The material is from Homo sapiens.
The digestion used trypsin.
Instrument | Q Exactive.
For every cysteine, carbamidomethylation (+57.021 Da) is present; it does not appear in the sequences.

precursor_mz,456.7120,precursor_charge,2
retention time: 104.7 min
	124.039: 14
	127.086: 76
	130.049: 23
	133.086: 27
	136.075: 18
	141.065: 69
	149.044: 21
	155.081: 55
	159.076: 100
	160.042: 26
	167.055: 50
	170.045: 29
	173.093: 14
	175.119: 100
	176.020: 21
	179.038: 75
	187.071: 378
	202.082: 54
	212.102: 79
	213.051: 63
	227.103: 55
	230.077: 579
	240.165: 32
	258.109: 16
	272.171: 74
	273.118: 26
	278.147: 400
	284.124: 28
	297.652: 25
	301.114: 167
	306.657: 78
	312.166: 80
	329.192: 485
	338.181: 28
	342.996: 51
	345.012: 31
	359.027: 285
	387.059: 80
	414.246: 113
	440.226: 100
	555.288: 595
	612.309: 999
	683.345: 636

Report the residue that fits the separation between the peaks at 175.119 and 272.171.
Gap 97.052: proline (P), residue mass 97.053.

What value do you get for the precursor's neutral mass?
Multiplying (m/z − 1.00728) by 2 gives a neutral mass of 911.409 Da.

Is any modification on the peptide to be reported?
Yes. Modification list: oxidation on P5 and oxidation on P6.

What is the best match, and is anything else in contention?
GDQGP[Oxidation]P[Oxidation]GPR
Chance of being right: 90%
Lower-ranked matches: none

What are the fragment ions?
y1 175.119
y2 272.171
y3 329.192
y5 555.288
y5^2+ 278.147
y6 612.309
y6^2+ 306.657
b3 301.114
y3-17 312.166
a3 273.118
internal GP-28 127.086
internal GP 155.081
internal P[Oxidation]P[Oxidation] 227.103
internal GP[Oxidation]P[Oxidation] 284.124

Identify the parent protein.
Collagen alpha-1(XVII) chain (COL17A1, Q9UMD9), residues 918 to 926.

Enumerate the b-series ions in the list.
b3.